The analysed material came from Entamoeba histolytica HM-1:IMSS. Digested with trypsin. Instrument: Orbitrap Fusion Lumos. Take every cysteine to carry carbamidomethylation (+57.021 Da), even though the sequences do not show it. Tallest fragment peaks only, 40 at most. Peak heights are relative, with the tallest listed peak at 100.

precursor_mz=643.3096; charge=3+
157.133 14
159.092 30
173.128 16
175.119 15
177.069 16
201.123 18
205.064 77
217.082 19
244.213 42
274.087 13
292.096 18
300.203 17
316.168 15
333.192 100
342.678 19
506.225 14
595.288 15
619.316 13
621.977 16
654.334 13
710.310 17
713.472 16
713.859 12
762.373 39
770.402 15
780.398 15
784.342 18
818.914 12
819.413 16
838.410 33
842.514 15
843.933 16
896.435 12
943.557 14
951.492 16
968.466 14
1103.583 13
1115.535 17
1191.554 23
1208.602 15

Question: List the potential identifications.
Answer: M[Oxidation]GSISEVEQIKDFDWK [99%]

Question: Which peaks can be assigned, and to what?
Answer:
159.09 W immonium
173.13 int(SI-CO)
177.07 a2
201.12 int(SI)
205.06 b2
217.08 int(SE)
274.09 b3-H2O
292.10 b3
316.17 y2-NH3
333.19 y2
506.23 int(KDFD)
595.29 y4
621.98 prec-CH4SO 3+
654.33 y10 2+
710.31 y5
762.37 y12 2+
818.91 y13 2+
819.41 y13 2+ 13C
838.41 y6
951.49 y7
1208.60 y9

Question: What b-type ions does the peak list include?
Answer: b2 and b3.

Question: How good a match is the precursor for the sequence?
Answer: From the calculated m/z, 643.3084, an error of +1.9 ppm follows.